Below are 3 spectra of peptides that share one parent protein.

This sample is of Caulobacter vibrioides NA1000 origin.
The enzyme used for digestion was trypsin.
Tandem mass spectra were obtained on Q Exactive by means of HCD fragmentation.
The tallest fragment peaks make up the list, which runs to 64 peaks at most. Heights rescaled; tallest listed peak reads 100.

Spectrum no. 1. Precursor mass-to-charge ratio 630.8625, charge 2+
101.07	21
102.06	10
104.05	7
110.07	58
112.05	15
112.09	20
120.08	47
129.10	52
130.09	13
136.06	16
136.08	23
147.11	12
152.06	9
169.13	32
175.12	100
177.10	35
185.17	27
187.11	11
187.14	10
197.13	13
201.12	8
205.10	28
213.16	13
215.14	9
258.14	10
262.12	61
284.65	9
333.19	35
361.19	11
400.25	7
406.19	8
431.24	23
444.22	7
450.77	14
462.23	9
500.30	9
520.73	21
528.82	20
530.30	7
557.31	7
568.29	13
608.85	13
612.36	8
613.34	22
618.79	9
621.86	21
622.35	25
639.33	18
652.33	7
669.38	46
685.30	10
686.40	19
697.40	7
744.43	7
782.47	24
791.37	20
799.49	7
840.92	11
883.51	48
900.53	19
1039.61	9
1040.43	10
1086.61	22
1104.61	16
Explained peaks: {"y1 +R": 175.12, "y6": 686.40, "y7 +L": 799.49, "y7++": 400.25, "y8 +T": 900.53, "y8++": 450.77, "y9++ +V": 500.30, "y10++ +G": 528.82, "b2 +GF": 205.10, "b3 +G": 262.12, "b4 +V": 361.19, "b5 +T": 462.23, "b11": 1086.61, "y5-NH3": 612.36, "y6-NH3": 669.38, "y7-NH3": 782.47, "y8-NH3": 883.51, "y10-NH3": 1039.61, "b5-H2O": 444.22, "b6-H2O": 557.31, "a2": 177.10, "a4": 333.19, "parent-H2O++": 621.86, "parent-NH3++": 622.35, "internal TL-CO": 187.14, "internal TL-H2O": 197.13, "internal VT": 201.12, "internal TL": 215.14, "internal GVT": 258.14, "immonium R-NH3": 112.09, "immonium F": 120.08}
Proposed sequence: GFGVTLGNALRR
Reliability: 0.99
Could also be: none

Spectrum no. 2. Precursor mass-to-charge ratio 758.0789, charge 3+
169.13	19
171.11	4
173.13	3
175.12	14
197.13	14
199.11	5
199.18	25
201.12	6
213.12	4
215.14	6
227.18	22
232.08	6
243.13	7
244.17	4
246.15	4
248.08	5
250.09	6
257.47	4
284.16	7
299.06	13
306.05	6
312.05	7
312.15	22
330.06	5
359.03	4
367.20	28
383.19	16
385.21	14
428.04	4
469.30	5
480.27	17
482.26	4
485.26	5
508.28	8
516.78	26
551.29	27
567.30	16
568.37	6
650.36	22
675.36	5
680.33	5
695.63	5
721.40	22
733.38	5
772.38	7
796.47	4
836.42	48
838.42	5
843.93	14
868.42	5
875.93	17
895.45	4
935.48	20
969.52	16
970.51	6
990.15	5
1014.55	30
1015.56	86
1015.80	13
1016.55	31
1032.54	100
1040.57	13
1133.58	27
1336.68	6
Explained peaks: {"y1 +R": 175.12, "y2 +A": 246.15, "y5 +AYA": 551.29, "y6 +V": 650.36, "y7 +A": 721.40, "y8 +D": 836.42, "y9 +V": 935.48, "y10 +P": 1032.54, "y10++": 516.78, "y11 +T": 1133.58, "y11++": 567.30, "b2 +LI": 227.18, "b4 +LE": 469.30, "b5 +V": 568.37, "b9": 969.52, "b10 +A": 1040.57, "y17-H2O++": 843.93, "a2": 199.18, "internal PV-CO": 169.13, "internal AV": 171.11, "internal VT-CO": 173.13, "internal PV": 197.13, "internal TP": 199.11, "internal VT": 201.12, "internal LE-CO": 215.14, "internal LE": 243.13, "internal PVD": 312.15, "internal PVDA": 383.19, "internal VDAV": 385.21, "internal PVDAV": 482.26}
Proposed sequence: LILEVETNGAVTPVDAVAYAAR
Reliability: 0.99
Could also be: none

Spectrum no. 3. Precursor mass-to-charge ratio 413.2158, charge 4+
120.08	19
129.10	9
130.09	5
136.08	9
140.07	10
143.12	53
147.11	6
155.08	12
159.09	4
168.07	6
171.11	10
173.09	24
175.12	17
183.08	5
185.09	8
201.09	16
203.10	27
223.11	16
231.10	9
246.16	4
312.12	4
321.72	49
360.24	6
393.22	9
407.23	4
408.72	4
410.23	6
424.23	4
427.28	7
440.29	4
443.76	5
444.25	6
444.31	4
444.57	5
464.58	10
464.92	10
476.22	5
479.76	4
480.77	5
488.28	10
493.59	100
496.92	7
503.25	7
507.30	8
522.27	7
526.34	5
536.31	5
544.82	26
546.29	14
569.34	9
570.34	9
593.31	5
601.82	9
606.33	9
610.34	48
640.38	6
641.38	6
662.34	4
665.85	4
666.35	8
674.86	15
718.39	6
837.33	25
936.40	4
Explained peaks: {"y1 +K": 147.11, "y3 +GR": 360.24, "y4 +F": 507.30, "y6 +PN": 718.39, "y7++ +T": 410.23, "y8++ +R": 488.28, "y9++ +L": 544.82, "y10++ +M": 610.34, "y10+++": 407.23, "y11++ +E": 674.86, "b2 +TE": 231.10, "y1-H2O": 129.10, "y1-NH3": 130.09, "y8-NH3++": 479.76, "y9-NH3++": 536.31, "y10-NH3++": 601.82, "y11-H2O++": 665.85, "y11-NH3++": 666.35, "a2": 203.10, "immonium F": 120.08}
Proposed sequence: TEAEMLRTPNFGRK
Reliability: 0.99
Could also be: none

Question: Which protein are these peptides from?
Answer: DNA-directed RNA polymerase subunit alpha (rpoA, B8H4F8).

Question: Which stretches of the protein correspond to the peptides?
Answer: GFGVTLGNALRR (37-48), LILEVETNGAVTPVDAVAYAAR (200-221), TEAEMLRTPNFGRK (286-299).

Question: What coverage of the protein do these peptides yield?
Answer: Out of 338 residues, 48; that is 14%.